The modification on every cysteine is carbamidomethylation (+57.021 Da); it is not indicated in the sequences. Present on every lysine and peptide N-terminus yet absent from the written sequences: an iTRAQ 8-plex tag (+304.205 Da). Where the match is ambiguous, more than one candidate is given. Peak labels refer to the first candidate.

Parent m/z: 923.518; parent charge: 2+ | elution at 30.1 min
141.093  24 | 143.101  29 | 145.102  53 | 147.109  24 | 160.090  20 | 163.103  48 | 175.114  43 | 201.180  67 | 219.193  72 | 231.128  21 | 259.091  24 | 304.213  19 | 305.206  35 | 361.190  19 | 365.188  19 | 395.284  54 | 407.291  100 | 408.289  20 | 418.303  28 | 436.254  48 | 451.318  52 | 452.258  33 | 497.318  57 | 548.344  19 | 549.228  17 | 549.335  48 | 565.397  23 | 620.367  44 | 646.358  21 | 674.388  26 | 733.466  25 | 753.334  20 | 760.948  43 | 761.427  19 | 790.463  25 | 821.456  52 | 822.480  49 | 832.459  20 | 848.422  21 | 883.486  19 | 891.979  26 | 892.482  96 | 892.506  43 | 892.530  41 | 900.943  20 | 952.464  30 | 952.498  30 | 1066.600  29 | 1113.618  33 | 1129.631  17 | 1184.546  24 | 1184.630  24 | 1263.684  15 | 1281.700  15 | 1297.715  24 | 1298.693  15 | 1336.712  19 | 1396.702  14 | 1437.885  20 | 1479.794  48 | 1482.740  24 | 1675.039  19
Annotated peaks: 436.25 [b1], 451.32 [y1], 548.34 [y2-NH3], 549.34 [b2], 620.37 [b3], 733.47 [b4], 892.48 [y6-NH3], 1066.60 [b7], 1263.68 [b10-H2O], 1281.70 [b10], 1297.72 [y10]
Ranking:
  MIALGFEGSANK: 99%
Chemical formula: C68[13C]14H136N20[15N]2O23S
Monoisotopic mass: 1845.0280 Da
Intensity explained: 20%
Bond coverage: 7 of 11
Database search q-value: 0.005
Order taken from the database: G5-E7, G8-A10

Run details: The sample was sourced from Arachis hypogaea. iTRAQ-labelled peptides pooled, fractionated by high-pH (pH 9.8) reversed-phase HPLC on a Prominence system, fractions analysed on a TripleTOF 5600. Sample conditions: run type: fraction series; material: shell; extract: high-pH reversed-phase peptide fraction; itraq channels: mixed treatment conditions. Protein cleavage by trypsin. Mass spectrometer: TripleTOF 5600.